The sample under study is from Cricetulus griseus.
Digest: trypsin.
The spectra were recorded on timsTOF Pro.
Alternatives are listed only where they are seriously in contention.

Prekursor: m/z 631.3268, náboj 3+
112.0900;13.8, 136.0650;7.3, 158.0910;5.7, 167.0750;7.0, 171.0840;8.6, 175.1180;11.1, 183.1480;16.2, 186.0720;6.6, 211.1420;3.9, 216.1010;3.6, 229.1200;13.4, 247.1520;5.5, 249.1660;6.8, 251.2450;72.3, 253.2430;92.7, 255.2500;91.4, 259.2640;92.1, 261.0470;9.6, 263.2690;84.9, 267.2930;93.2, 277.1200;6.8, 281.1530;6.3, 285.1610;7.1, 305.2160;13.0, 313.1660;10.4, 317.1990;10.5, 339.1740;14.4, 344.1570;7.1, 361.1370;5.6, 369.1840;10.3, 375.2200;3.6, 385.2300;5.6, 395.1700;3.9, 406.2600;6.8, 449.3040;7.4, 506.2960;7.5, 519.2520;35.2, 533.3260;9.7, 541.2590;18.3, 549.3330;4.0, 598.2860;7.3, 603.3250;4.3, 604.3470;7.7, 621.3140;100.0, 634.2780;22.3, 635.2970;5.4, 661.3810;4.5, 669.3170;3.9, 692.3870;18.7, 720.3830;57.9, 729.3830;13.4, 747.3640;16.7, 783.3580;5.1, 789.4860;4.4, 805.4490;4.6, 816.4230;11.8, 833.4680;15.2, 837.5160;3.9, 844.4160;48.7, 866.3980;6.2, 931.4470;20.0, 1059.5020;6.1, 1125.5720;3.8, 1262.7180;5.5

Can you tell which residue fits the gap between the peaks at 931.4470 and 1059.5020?
Observed difference: 128.0550. Matching residue: glutamine (Q). Residue mass: 128.0586.

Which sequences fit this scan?
[TMTpro]-NSDVLQSPLDSAARD (near certain, 99%)

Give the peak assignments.
519.2520 y5, 634.2780 y6 +D, 747.3640 y7 +L, 844.4160 y8 +P, 931.4470 y9 +S, 1059.5020 y10 +Q, 621.3140 b3 +[TMTpro]-NSD, 720.3830 b4 +V, 833.4680 b5 +L, 344.1570 y3-NH3, 692.3870 a4, 305.2160 tag ion

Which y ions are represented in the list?
y5, y6, y7, y8, y9 and y10.

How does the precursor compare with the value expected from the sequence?
Error in ppm: -1.2 (calculated m/z 631.3275).

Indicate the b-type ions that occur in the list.
b3, b4 and b5.